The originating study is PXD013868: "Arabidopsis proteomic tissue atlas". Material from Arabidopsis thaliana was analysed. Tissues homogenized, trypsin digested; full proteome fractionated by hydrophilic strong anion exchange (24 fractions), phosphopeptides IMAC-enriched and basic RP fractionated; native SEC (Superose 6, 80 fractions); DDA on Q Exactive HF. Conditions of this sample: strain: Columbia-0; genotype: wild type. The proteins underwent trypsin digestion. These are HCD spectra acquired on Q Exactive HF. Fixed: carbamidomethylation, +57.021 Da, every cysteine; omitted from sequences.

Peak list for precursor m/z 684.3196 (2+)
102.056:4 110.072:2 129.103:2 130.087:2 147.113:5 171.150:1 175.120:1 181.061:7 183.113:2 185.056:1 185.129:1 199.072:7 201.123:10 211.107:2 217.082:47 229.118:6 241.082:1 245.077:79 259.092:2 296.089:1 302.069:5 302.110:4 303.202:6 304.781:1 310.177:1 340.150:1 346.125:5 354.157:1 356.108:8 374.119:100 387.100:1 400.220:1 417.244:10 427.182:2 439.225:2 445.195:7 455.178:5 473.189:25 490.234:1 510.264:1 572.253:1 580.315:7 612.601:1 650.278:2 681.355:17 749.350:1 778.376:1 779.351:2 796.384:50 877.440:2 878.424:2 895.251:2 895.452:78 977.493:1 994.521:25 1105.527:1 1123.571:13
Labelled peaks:
147.11: y1
303.20: y3
417.24: y4
580.32: y5
681.36: y6
796.38: y7
895.45: y8
994.52: y9
1123.57: y10
245.08: b2
374.12: b3
473.19: b4
572.25: b5
129.10: y1-H2O
130.09: y1-NH3
400.22: y4-NH3
778.38: y7-H2O
779.35: y7-NH3
877.44: y8-H2O
878.42: y8-NH3
439.23: y8-H2O²⁺
977.49: y9-NH3
356.11: b3-H2O
455.18: b4-H2O
217.08: a2
346.13: a3
445.20: a4
201.12: EV-CO internal
211.11: EV-H2O internal
229.12: EV internal
241.08: EE-H2O internal
259.09: EE internal
102.06: E immonium
Sequences that fit:
  DEEVVDTYNGVK (confidence 0.99)
Formula: C58H90N14O24
Monoisotopic mass: 1366.6252 Da
Precursor error: -0.4 ppm
Explained intensity: 91%
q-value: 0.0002